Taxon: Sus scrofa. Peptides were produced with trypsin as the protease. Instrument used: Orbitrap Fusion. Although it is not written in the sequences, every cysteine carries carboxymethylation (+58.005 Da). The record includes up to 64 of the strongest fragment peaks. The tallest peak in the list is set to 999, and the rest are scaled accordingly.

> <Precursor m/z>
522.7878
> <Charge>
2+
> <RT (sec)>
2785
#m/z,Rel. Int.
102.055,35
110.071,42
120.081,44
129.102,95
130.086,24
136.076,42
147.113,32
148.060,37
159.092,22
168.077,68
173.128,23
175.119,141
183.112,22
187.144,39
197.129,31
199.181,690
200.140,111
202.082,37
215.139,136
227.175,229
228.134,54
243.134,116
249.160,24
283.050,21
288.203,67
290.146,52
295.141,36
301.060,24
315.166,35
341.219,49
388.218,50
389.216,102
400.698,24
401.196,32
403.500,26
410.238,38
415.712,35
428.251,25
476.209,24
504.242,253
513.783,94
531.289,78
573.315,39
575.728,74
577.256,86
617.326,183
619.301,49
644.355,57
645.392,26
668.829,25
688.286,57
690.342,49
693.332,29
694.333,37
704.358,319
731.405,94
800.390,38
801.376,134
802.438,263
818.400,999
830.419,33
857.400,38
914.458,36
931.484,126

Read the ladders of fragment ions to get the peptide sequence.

The precursor ion (m/z 522.7878, charge 2+) has a neutral mass of 1043.561 Da.

y series, C-terminal residue first, counted from water plus a proton (19.018):
y1 175.119: +156.101 = R
y2 290.146: +115.027 = D
y3 389.216: +99.070 = V
y4 504.242: +115.026 = D
y5 617.326: +113.084 = L/I
y6 704.358: +87.032 = S
y7 818.400: +114.042 = N
y8 931.484: +113.084 = L/I
Difference between MH+ and the last y ion: 113.08 = L/I

b series, N-terminal residue first, counted from a proton (1.007):
b2 227.175: +226.168 = perhaps L/I + L/I
b3 341.219: +114.044 = N
b4 428.251: +87.032 = S

matched_peptide = LLNSIDVDR; calculated_mass = 1043.561 Da. Caveat: nothing in these steps tells L from I.

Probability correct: 99%
Ions assigned:
818.400  y7
199.181  a2
704.358  y6
504.242  y4
227.175  b2
617.326  y5
175.119  y1
801.376  y7-NH3
931.484  y8
200.140  LN-CO internal
389.216  y3
513.783  prec-H2O^2+
228.134  LN internal
290.146  y2
341.219  b3
800.390  y7-H2O
410.238  b4-H2O
202.082  NS internal
914.458  y8-NH3
315.166  LNS internal
428.251  b4
400.698  y7-H2O^2+